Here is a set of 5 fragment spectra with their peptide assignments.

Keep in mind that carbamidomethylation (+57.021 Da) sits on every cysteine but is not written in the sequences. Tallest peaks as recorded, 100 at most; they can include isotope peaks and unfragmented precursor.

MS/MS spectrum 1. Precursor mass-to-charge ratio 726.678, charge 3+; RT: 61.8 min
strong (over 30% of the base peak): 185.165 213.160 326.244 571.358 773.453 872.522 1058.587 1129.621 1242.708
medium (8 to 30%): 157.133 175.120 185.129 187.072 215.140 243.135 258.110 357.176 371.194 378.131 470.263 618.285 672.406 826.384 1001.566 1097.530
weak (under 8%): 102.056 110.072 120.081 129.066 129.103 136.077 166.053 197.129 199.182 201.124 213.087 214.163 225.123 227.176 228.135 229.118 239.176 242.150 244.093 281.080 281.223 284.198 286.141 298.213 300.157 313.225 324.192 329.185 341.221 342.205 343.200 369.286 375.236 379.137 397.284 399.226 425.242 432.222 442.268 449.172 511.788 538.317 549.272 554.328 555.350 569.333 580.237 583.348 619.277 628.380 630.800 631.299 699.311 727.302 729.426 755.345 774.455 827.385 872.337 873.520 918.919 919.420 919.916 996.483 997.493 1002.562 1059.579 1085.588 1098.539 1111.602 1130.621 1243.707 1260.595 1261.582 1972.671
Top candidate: ELVGEENFYTGIAHGEQER (confidence 90%)
Ions assigned:
175.120	y1 +R
432.222	y3 +QE
618.285	y5 +GE
755.345	y6 +H
826.384	y7 +A
996.483	y9 +GI
1097.530	y10 +T
549.272	y10++
1260.595	y11 +Y
630.800	y11++
918.919	y16++
243.135	b2 +EL
342.205	b3 +V
399.226	b4 +G
225.123	b2-H2O
324.192	b3-H2O
102.056	a1
215.140	a2
110.072	H immonium
120.081	F immonium
136.077	Y immonium
631.299	y11++ M+1
827.385	y7 M+1
919.420	y16++ M+1
919.916	y16++ M+2
997.493	y9 M+1
1098.539	y10 M+1

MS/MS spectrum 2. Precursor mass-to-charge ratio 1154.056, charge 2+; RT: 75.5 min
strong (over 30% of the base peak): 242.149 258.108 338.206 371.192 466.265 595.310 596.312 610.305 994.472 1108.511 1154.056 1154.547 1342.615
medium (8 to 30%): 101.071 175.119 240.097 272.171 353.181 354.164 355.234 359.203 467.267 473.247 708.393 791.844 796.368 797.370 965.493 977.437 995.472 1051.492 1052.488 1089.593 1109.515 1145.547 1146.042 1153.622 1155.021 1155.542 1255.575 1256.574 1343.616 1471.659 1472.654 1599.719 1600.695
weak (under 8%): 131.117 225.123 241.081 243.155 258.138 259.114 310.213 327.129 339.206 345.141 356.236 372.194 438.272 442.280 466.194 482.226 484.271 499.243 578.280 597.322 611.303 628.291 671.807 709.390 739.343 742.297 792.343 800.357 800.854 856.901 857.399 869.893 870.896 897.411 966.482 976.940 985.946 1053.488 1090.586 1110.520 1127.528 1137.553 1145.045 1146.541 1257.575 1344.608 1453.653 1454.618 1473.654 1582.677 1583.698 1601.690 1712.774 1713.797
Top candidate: [-17.0265]-QLLQELQESFGGPTGEHNSPR (confidence 99%)
Ions assigned:
175.119	y1 +R
272.171	y2 +P
359.203	y3 +S
473.247	y4 +N
610.305	y5 +H
739.343	y6 +E
796.368	y7 +G
897.411	y8 +T
994.472	y9 +P
1051.492	y10 +G
1108.511	y11 +G
1255.575	y12 +F
628.291	y12++
1342.615	y13 +S
671.807	y13++
1471.659	y14 +E
1599.719	y15 +Q
800.357	y15++
1712.774	y16 +L
856.901	y16++
225.123	b2 +[-17.0265]-QL
338.206	b3 +L
466.265	b4 +Q
595.310	b5 +E
708.393	b6 +L
965.493	b8 +QE
1453.653	y14-H2O
1454.618	y14-NH3
1582.677	y15-NH3
791.844	y15-NH3++
976.940	y18-NH3++
578.280	b5-NH3
310.213	a3
438.272	a4
1145.045	precursor-H2O++
1145.547	precursor-NH3++
1154.056	precursor++
240.097	QE-H2O internal
242.149	LQ internal
258.108	QE internal
327.129	QES-H2O internal
345.141	QES internal
353.181	LQE-H2O internal
355.234	LLQ internal
371.192	LQE internal
101.071	Q immonium
243.155	LQ internal M+1
259.114	QE internal M+1
356.236	LLQ internal M+1
372.194	LQE internal M+1
467.267	b4 M+1
596.312	b5 M+1
611.303	y5 M+1
709.390	b6 M+1
792.343	y15-NH3++ M+1
797.370	y7 M+1
800.854	y15++ M+1
857.399	y16++ M+1
977.437	y18-NH3++ M+1
995.472	y9 M+1
1052.488	y10 M+1
1053.488	y10 M+2
1109.515	y11 M+1
1110.520	y11 M+2
1146.042	precursor-NH3++ M+1
1146.541	precursor-NH3++ M+2
1256.574	y12 M+1
1257.575	y12 M+2
1343.616	y13 M+1
1472.654	y14 M+1
1473.654	y14 M+2

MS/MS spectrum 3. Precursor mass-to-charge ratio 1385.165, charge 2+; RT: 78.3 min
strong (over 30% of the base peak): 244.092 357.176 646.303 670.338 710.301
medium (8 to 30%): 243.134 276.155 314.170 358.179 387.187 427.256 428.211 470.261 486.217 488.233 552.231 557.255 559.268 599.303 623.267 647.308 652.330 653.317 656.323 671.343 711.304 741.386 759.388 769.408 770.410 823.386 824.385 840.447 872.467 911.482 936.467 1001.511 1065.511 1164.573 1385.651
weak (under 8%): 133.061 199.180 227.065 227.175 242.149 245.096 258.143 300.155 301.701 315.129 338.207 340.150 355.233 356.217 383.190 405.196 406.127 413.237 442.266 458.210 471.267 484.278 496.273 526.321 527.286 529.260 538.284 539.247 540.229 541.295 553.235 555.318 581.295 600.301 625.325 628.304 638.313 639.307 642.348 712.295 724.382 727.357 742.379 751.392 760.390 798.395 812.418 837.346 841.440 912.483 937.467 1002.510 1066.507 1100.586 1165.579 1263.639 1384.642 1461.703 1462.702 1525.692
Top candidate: DQIIEAVSAMSVM[+15.9949]DVVELISAM[+15.9949]EEK (confidence 90%); else DQIIEAVSAM[+15.9949]SVMDVVELISAM[+15.9949]EEK (confidence 5%)
The peaks do not settle the modification site.
Ions assigned (best match):
276.155	y2 +EK
405.196	y3 +E
552.231	y4 +M[+15.9949]
623.267	y5 +A
710.301	y6 +S
823.386	y7 +I
936.467	y8 +L
1065.511	y9 +E
1164.573	y10 +V
1263.639	y11 +V
1525.692	y13 +M[+15.9949]D
244.092	b2 +DQ
357.176	b3 +I
470.261	b4 +I
599.303	b5 +E
670.338	b6 +A
769.408	b7 +V
258.143	y2-H2O
387.187	y3-H2O
488.233	y4-CH4SO
559.268	y5-CH4SO
646.303	y6-CH4SO
759.388	y7-CH4SO
872.467	y8-CH4SO
1001.511	y9-CH4SO
1100.586	y10-CH4SO
1461.703	y13-CH4SO
227.065	b2-NH3
340.150	b3-NH3
581.295	b5-H2O
652.330	b6-H2O
653.317	b6-NH3
751.392	b7-H2O
442.266	a4
642.348	a6
199.180	II-CO internal
227.175	II internal
242.149	QI internal
243.134	IE internal
300.155	EAV internal
314.170	IEA internal
338.207	IIE-H2O internal
355.233	QII internal
356.217	IIE internal
406.127	M[+15.9949]EE internal
413.237	IEAV internal
427.256	IIEA internal
484.278	QIIE internal
245.096	b2 M+1
358.179	b3 M+1
471.267	b4 M+1
553.235	y4 M+1
600.301	b5 M+1
647.308	y6-CH4SO M+1
671.343	b6 M+1
711.304	y6 M+1
760.390	y7-CH4SO M+1
770.410	b7 M+1
824.385	y7 M+1
937.467	y8 M+1
1002.510	y9-CH4SO M+1
1066.507	y9 M+1
1165.579	y10 M+1
1462.702	y13-CH4SO M+1

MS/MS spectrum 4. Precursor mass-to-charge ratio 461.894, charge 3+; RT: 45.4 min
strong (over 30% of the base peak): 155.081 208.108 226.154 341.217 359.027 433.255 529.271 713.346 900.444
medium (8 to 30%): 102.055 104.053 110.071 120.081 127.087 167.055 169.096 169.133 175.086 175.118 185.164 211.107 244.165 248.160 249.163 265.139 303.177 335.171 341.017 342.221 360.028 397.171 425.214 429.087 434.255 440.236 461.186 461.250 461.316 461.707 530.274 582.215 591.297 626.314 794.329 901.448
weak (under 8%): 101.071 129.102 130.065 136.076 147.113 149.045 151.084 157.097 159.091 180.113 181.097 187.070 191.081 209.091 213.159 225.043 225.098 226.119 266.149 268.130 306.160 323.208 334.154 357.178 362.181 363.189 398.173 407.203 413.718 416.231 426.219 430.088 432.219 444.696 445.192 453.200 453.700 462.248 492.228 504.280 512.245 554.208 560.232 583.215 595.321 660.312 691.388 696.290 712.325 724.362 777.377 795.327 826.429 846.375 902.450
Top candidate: HSSLLGEMPQER (confidence 90%)
Ions assigned:
175.118	y1 +R
432.219	y3 +QE
529.271	y4 +P
265.139	y4++
660.312	y5 +M
846.375	y7 +GE
225.098	b2 +HS
425.214	b4 +SL
595.321	b6 +LG
724.362	b7 +E
512.245	y4-NH3
407.203	b4-H2O
101.071	Q immonium
102.055	E immonium
104.053	M immonium
110.071	H immonium
426.219	b4 M+1
530.274	y4 M+1

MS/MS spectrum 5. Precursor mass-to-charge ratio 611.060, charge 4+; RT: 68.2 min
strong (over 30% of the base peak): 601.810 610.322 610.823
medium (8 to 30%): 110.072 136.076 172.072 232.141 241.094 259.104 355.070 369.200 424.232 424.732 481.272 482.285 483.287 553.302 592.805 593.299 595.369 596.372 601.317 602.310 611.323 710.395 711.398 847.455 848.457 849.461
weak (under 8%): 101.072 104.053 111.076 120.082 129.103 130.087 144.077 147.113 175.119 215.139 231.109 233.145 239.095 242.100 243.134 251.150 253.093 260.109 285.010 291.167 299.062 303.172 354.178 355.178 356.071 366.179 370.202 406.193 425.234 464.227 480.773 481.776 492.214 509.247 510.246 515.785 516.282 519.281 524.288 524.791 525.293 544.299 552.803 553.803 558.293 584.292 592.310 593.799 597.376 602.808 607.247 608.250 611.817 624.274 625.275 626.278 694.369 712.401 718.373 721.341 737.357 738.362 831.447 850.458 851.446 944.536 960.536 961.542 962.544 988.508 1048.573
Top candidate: LEM[+15.9949]YLHEAQTHQLLAQLDSGK (confidence 90%)
Ions assigned:
147.113	y1 +K
291.167	y3 +SG
406.193	y4 +D
519.281	y5 +L
718.373	y7 +AQ
944.536	y9 +LL
243.134	b2 +LE
129.103	y1-H2O
130.087	y1-NH3
215.139	a2
101.072	Q immonium
104.053	M immonium
110.072	H immonium
136.076	Y immonium
111.076	H immonium M+1

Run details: Digestion: trypsin. Instrument used: Q Exactive HF. Fragmentation used: HCD.